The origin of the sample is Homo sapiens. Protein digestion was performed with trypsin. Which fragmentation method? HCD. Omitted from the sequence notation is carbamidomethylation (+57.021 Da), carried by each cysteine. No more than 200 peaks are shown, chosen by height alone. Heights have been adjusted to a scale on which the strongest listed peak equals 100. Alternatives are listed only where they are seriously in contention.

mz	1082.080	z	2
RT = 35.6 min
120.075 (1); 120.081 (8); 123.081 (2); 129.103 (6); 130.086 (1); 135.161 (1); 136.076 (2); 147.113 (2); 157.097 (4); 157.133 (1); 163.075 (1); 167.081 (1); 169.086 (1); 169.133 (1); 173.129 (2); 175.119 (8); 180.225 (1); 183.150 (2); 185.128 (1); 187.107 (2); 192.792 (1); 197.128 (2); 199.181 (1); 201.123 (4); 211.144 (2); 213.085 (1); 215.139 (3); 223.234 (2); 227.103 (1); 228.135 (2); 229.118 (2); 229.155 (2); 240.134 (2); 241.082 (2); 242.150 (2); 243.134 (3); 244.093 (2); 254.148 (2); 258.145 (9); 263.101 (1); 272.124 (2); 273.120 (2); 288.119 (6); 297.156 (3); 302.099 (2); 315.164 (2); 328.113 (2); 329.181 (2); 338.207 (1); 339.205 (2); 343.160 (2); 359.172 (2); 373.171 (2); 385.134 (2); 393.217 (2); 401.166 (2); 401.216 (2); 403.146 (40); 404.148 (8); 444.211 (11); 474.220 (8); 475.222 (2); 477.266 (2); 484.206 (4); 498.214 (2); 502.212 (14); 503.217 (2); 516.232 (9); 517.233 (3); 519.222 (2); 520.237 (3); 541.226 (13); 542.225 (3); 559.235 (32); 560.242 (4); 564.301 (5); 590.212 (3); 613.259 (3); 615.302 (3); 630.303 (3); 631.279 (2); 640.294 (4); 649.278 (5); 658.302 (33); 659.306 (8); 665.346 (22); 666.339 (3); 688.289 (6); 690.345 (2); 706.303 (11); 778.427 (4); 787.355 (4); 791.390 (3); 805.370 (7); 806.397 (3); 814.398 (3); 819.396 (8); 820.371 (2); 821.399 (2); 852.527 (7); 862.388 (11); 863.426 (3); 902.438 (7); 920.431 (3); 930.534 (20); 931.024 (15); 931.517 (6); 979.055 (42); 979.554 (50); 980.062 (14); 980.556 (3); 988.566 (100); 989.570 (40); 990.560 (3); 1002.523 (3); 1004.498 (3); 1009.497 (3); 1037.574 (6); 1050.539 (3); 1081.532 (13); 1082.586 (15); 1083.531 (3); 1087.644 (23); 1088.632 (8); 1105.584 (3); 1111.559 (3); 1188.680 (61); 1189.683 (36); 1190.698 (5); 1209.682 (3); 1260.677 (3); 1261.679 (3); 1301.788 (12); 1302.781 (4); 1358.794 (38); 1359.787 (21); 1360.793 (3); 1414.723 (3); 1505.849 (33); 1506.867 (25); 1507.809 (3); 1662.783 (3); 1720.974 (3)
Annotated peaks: y1 +K at 147.113, y5 at 477.266, y6 +S at 564.301, y7 +T at 665.346, y8 +I at 778.427, y10 +PL at 988.566, y11 +V at 1087.644, y12 +T at 1188.680, y13 +I at 1301.788, y14 +G at 1358.794, y15 +F at 1505.849, b1 +(+43.01)-L at 157.097, b2 +T at 258.145, b3 +G at 315.164, b4 +E at 444.211, b5 +D at 559.235, b6 +V at 658.302, b7 +F at 805.370, b8 +G at 862.388, y1-NH3 at 130.086, y2-NH3 at 201.123, b2-H2O at 240.134, b3-H2O at 297.156, b5-H2O at 541.226, b6-H2O at 640.294, b7-H2O at 787.355, a1 at 129.103, int. VP-CO at 169.133, int. PL-CO at 183.150, int. VP at 197.128, int. PL at 211.144, int. IT at 215.139, int. TGE at 288.119, int. GED at 302.099, int. GEDV at 401.166, int. TGED at 403.146, imm. F at 120.081, int. TGED 13C at 404.148, b5-H2O 13C at 542.225, b5 13C at 560.242, b6 13C at 659.306, y10 13C at 989.570, y12 13C at 1189.683, y13 13C at 1302.781, y14 13C at 1359.787, y14 13C2 at 1360.793
Possible sequences: {"(+43.01)-LTGEDVFGITVPLITSTTGAK": "very strong, 99%"}
Modified residues: carbamylation on the N-terminus | Chemical formula: C96H159N23O33 | Theoretical neutral mass: 2162.1471 Da | Bond coverage: 16 of 20 | Organism: Homo sapiens | Neutral mass: 2162.145 Da | Stretches of unproven order: P12-L13, T17-A20